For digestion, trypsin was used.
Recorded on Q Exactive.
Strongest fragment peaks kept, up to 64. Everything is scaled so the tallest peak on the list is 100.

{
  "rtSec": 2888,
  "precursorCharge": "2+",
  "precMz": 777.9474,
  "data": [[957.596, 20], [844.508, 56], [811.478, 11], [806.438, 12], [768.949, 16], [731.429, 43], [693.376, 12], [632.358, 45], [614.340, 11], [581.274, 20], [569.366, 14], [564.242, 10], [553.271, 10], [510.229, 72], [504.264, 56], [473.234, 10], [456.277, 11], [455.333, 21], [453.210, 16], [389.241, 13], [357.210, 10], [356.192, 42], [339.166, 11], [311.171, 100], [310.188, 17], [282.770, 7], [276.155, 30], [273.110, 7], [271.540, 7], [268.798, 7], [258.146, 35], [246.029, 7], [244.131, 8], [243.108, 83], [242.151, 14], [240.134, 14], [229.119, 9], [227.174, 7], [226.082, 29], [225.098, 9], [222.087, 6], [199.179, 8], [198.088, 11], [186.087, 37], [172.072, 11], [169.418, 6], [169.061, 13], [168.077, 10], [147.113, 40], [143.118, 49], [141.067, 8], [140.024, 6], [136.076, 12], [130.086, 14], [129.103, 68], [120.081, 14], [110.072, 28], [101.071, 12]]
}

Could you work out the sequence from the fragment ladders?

Charge 2+ and m/z 777.9474 put the neutral mass of the precursor at 1553.880 Da.

y series from the C-terminal end, starting value H2O + H+ (19.018):
y1 147.113: +128.095 = K
y2 276.155: +129.042 = E
y3 389.241: +113.086 = L/I
y4 504.264: +115.023 = D
y5 632.358: +128.094 = K
y6 731.429: +99.071 = V
y7 844.508: +113.079 = L/I
y8 957.596: +113.088 = L/I
Last y -> MH+ (whole peptide): 597.29 = an unassigned stretch

b ions: N-terminus first, starting mass one proton (1.007):
b2 186.087: +185.080 = a gap that may be A + N, or G + Q (this step gives no order)
b3 243.108: +57.021 = G
b4 356.192: +113.084 = L/I

Joining the ladders at b 356.192 and y 957.596: 242.11 = a gap that may be E + L/I, or N + Q (this step gives no order)

Reading, N- to C-terminus: <gap 185.080>GL<gap 242.11>LLVKDLEK (unresolved stretches are given as masses). Mass does not tell L from I, so L stands for either.

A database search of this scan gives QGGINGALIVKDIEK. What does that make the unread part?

Gap 185.080 -> QG (185.080)
Gap 242.11 -> NGA (242.102)
Whole peptide: calculated 1553.878 Da, measured 1553.880.

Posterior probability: 0.99
Annotated peaks: 101.071 (a1); 129.103 (y1-H2O); 130.086 (y1-NH3); 147.113 (y1); 168.077 (b2-H2O); 169.061 (b2-NH3); 172.072 (int NG); 186.087 (b2); 199.179 (int LI-CO); 225.098 (b3-H2O); 226.082 (b3-NH3); 227.174 (int LI); 229.119 (int DI); 242.151 (int GAL); 243.108 (b3); 244.131 (int KD); 258.146 (y2-H2O); 276.155 (y2); 339.166 (b4-NH3); 356.192 (b4); 357.210 (int KDI); 389.241 (y3); 453.210 (b5-NH3); 504.264 (y4); 510.229 (b6-NH3); 632.358 (y5); 731.429 (y6); 844.508 (y7); 957.596 (y8)